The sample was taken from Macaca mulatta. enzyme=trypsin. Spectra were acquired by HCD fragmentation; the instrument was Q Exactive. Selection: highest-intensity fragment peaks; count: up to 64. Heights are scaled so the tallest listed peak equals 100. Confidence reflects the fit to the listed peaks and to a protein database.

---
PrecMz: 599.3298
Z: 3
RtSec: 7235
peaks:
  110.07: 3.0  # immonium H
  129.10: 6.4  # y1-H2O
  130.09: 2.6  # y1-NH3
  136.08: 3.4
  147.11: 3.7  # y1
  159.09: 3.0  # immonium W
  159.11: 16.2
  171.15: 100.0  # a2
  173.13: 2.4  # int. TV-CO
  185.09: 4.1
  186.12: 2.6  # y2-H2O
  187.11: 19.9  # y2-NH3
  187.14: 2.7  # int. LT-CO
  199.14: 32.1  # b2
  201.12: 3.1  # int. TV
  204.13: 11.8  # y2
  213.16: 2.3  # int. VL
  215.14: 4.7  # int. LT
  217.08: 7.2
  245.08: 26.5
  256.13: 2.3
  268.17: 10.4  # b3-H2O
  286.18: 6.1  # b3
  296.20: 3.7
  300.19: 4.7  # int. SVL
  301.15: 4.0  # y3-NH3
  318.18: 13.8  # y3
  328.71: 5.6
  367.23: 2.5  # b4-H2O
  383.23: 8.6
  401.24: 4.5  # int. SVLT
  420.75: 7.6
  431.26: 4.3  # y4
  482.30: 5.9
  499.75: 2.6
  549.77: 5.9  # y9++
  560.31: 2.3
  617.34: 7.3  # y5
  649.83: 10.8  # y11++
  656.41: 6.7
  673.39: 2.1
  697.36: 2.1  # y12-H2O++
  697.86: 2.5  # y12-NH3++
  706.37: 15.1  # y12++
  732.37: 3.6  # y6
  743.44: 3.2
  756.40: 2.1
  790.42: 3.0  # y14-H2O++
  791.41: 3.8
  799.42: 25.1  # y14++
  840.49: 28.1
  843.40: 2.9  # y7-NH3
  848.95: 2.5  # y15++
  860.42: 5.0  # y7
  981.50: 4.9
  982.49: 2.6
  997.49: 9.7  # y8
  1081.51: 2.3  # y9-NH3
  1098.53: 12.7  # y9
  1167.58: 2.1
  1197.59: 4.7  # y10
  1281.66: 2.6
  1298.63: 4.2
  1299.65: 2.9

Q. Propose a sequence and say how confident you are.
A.
1) VVSVLTVTHQDWLNGK: high, 99%